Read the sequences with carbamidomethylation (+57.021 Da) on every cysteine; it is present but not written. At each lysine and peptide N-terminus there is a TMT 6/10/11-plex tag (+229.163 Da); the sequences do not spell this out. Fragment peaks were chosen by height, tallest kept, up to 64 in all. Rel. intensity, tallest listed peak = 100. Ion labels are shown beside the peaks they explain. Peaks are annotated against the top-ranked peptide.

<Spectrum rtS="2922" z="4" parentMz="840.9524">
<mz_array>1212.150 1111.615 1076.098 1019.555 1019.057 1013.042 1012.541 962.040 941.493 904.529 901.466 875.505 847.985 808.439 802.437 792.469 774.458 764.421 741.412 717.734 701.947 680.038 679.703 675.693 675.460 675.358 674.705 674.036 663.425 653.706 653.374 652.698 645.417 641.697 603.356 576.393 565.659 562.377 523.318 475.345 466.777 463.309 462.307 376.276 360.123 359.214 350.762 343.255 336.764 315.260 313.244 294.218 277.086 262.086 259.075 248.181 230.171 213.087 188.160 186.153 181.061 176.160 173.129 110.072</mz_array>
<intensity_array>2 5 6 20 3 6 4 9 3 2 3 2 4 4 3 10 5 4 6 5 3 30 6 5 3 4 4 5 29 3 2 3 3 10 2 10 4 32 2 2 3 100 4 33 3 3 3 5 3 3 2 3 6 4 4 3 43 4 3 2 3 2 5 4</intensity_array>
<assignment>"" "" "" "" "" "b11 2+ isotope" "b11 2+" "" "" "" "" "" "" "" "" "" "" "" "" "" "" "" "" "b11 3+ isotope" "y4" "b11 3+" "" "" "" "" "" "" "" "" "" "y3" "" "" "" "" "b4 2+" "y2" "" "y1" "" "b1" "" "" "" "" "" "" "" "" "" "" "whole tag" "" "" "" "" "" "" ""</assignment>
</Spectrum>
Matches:
1. EKSEMKMEIDDLASN(+0.98)M(+15.99)EVISK [55%]
2. EKSEMKMEIDDLASNM(+15.99)EVISK with an M+1 precursor [25%]
The extra dalton could be deamidation or an isotope peak.

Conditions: In terms of species, the sample is from Mus musculus. Digestion protease: trypsin. Instrument and fragmentation method: Q Exactive, HCD.